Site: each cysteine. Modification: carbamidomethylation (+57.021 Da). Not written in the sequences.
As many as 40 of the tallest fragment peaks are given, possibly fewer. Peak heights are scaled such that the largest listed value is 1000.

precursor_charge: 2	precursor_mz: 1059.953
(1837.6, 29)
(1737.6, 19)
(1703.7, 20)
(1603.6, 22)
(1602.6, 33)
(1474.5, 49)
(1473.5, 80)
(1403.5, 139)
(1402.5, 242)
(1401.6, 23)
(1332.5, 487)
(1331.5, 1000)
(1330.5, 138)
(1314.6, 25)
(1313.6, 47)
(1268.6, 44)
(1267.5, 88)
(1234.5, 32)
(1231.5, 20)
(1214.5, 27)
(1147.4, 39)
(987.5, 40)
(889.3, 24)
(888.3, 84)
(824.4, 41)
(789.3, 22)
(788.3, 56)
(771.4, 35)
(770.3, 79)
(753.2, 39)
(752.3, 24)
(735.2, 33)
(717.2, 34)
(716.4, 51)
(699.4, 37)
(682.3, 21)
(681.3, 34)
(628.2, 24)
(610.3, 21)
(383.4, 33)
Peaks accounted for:
716.4  y6
888.3  y8
987.5  y9
1147.4  y10
1234.5  y11
1331.5  y12
1402.5  y13
1473.5  y14
1602.6  y15
1703.7  y16
717.2  b7
788.3  b8
1231.5  b12
1837.6  b18
1313.6  y12-H2O
628.2  b6-H2O
770.3  b8-H2O
1214.5  b12-NH3
771.4  b8-H2O 13C
789.3  b8 13C
889.3  y8 13C
1314.6  y12-H2O 13C
1332.5  y12 13C
1474.5  y14 13C
Top hit: SQEATEAAPSCVGDM[Oxidation]ADTPR[Label:13C(6)15N(4)]
Probability: 99%
Close rivals: none
Mods: oxidation on M15 and a heavy SILAC label on R20
Elemental formula: C76[13C]6H133N21[15N]4O36S2
Theoretical neutral mass: 2117.8869 Da
Cleavages seen: 11 of 19
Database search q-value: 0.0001
Protein match: Septin-9 (SEPTIN9, Q9UHD8)
Location: 238-257
Organism: Homo sapiens
Measured neutral mass: 2117.891 Da
Order not shown by the fragments: S1-A4, G13-D14, M15-T18, P19-R20

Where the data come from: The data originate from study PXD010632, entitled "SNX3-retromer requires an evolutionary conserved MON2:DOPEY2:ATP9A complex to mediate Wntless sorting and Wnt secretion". Species: Homo sapiens. Experimental condition: strain: RPE-1; material: cell lysate; extract: GFP nanotrap immunoprecipitation; silac channels: GFP (light), GFP-SNX3 (medium), GFP-SNX12 (heavy). Proteins were cut into peptides with trypsin. Spectra from LTQ Orbitrap Velos, fragmentation method CID. The fragment scans are low resolution (about ±0.5 m/z).